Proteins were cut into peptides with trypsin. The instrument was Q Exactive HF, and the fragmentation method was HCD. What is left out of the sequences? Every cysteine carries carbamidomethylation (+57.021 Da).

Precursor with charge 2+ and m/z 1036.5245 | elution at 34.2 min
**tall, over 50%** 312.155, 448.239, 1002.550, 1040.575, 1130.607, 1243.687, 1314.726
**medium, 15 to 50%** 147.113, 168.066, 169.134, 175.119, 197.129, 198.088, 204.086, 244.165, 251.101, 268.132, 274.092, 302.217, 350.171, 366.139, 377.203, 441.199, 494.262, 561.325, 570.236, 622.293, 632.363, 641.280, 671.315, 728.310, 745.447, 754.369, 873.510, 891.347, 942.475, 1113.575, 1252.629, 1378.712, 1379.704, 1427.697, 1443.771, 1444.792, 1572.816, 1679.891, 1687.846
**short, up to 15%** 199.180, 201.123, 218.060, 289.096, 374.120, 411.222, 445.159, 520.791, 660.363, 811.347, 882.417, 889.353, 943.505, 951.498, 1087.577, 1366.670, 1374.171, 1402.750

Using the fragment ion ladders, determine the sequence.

The precursor ion at m/z 1036.5245 carries charge 2+, so its neutral mass is 2071.034 Da.

Reading from the C-terminal end, the y series starts at water plus a proton (19.018):
y1 147.113: +128.095 = K
y3 377.203: +230.090 = a gap that fits E + T, or M + V (order open)
y4 448.239: +71.036 = A
y5 561.325: +113.086 = L/I
y6 632.363: +71.038 = A
y7 745.447: +113.084 = L/I
y8 873.510: +128.063 = Q
y9 1002.550: +129.040 = E
y10 1130.607: +128.057 = Q
y11 1243.687: +113.080 = L/I
y12 1314.726: +71.039 = A
y13 1443.771: +129.045 = E
y14 1572.816: +129.045 = E
y15 1687.846: +115.030 = D
Step from the final y ion to the whole peptide (MH+): 384.20 = a gap, left open

From these steps alone: [384.20 Da]DEEALQEQLALA[230.090 Da]K. L stands for leucine or isoleucine, which have the same mass.

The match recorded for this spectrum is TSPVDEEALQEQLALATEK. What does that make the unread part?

The gap of 384.20 is TSPV, calculated 384.201.
The gap of 230.090 is TE, calculated 230.090.
Peptide mass: 2071.032 Da (calculated).

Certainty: 99%
Fragment matches: y(1) = 147.113, b(3)-H2O = 268.132, internal PVD = 312.155, internal DEE = 374.120, y(3) = 377.203, internal PVDE = 441.199, internal DEEA = 445.159, y(4) = 448.239, y(5) = 561.325, y(6) = 632.363, internal PVDEEA = 641.280, y(7) = 745.447, b(8)-H2O = 811.347, y(8) = 873.510, y(17)^2 = 942.475, y(9) = 1002.550, y(10)-NH3 = 1113.575, y(10) = 1130.607, y(11) = 1243.687, y(12) = 1314.726, y(13) = 1443.771, y(14) = 1572.816, y(15) = 1687.846